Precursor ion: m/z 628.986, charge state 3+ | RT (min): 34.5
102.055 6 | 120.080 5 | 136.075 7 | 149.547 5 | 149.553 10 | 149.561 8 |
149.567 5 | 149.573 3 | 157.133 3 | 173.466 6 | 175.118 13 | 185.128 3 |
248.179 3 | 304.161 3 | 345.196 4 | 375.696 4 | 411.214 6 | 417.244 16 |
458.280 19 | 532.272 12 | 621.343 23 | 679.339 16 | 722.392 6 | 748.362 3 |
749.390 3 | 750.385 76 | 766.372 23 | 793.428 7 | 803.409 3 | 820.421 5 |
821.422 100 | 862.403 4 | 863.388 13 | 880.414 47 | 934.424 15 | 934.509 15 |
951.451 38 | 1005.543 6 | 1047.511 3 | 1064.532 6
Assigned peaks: 175.118 is y1; 304.161 is y2; 417.244 is y3; 532.272 is y4; 679.339 is y5; 766.372 is y6; 880.414 is y7; 951.451 is y8; 1064.532 is y9; 345.196 is b1; 458.280 is b2; 621.343 is b3; 750.385 is b4; 821.422 is b5; 934.509 is b6; 1005.543 is b7; 748.362 is y6-H2O; 862.403 is y7-H2O; 863.388 is y7-NH3; 934.424 is y8-NH3; 1047.511 is y9-NH3; 803.409 is b5-H2O; 722.392 is a4; 793.428 is a5; 157.133 is int. AL-CO; 185.128 is int. AL; 102.055 is immonium E; 120.080 is immonium F; 136.075 is immonium Y
Rank 1: (tmt)-DLYEALANSFDLER
Conf.: 99%
Modifications: a TMT 6/10/11-plex tag on the N-terminus
Matched intensity: 89%
Protein: ubiquitinyl hydrolase 1 (CTHT_0016620, G0S2B2)
Location: 918-931

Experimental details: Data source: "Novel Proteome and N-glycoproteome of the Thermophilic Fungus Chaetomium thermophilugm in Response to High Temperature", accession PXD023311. The material is from Thermochaetoides thermophila. Experimental condition: strain: CGMCC 3.17990; material: mycelium; medium: CCM medium; time: 3 days growth; temperature: 30, 50 and 55 °C mixed in one TMT set; fraction: 16. Enzyme used for proteolysis: trypsin. For these measurements the instrument was Q Exactive Plus and fragmentation was done by HCD.